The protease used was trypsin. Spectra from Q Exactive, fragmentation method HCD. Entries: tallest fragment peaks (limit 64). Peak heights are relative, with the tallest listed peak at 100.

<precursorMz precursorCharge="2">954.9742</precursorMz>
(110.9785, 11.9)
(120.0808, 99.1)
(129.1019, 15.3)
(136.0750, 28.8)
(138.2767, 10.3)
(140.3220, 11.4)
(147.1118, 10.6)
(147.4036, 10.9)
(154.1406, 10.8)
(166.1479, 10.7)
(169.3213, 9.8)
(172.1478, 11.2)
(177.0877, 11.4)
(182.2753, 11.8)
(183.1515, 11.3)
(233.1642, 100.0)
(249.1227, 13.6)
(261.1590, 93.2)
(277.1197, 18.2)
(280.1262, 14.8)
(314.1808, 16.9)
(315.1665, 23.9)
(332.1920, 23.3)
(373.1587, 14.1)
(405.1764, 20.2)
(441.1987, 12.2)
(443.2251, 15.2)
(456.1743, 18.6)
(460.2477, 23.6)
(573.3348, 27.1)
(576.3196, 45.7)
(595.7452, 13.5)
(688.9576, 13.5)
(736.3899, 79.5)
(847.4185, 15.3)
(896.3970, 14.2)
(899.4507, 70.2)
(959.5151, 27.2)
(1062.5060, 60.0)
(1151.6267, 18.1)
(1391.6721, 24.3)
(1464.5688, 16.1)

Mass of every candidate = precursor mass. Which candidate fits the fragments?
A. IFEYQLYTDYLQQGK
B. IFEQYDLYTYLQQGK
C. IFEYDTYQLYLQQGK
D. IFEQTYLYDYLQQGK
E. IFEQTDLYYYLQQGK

Option E, IFEQTDLYYYLQQGK.

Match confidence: 99%
Explained peaks: [(147.1118, "y1+"), (332.1920, "y3+"), (460.2477, "y4+"), (573.3348, "y5+"), (736.3899, "y6+"), (899.4507, "y7+"), (1062.5060, "y8+"), (1391.6721, "y11+"), (261.1590, "b2+"), (847.4185, "b7+"), (129.1019, "y1-H2O+"), (314.1808, "y3-H2O+"), (315.1665, "y3-NH3+"), (443.2251, "y4-NH3+"), (233.1642, "a2+"), (405.1764, "internal FEQ"), (120.0808, "imm(F)"), (136.0750, "imm(Y)")]